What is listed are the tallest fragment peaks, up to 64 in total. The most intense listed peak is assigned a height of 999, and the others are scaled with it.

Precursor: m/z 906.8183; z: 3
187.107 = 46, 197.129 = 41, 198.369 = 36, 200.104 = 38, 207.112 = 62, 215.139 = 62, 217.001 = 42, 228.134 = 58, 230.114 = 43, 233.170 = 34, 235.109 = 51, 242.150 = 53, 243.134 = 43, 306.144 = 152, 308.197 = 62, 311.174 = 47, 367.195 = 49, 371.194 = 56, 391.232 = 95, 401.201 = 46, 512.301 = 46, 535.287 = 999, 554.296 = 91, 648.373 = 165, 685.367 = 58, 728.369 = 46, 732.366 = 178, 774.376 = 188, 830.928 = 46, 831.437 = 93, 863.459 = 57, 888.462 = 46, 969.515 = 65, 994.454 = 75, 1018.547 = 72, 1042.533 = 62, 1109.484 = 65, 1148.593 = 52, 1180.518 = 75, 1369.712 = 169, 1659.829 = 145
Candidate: AYAAQQVVVDQLTALEEQLIPAGYK
Certainty: 90%
Mods: none
Formula: C123H196N30O39
Precursor mass error: +2.0 ppm
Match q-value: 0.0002
Protein's organism: Phaeodactylum tricornutum
Order not fixed by the main ion series: A1-Y2, A4-V7, V9-E16, E17-L19, P21-A22, G23-K25
Marked peaks:
197.13  internal LT-H2O
200.10  internal AQ
207.11  a(2)
215.14  internal LT
228.13  internal QV
235.11  b(2)
242.15  internal QL
243.13  internal LE
306.14  b(3)
367.20  y(3)
371.19  internal EQL
535.29  y(5)
648.37  y(6)
732.37  b(7)
831.44  b(8)
1018.55  y(9)
1369.71  b(13)-H2O
Probably mixed in: TYLVNHQITLADIVVASTLLYPFK (3+, m/z 907.17): y(3) 391.23, y(4) 554.30, b(6) 728.37, b(8) 969.52

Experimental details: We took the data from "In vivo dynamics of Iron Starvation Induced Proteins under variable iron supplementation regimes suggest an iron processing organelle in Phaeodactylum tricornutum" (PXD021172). The material is from Phaeodactylum tricornutum. The sample: material: cells. Protease used: trypsin. The instrument was Q Exactive Plus.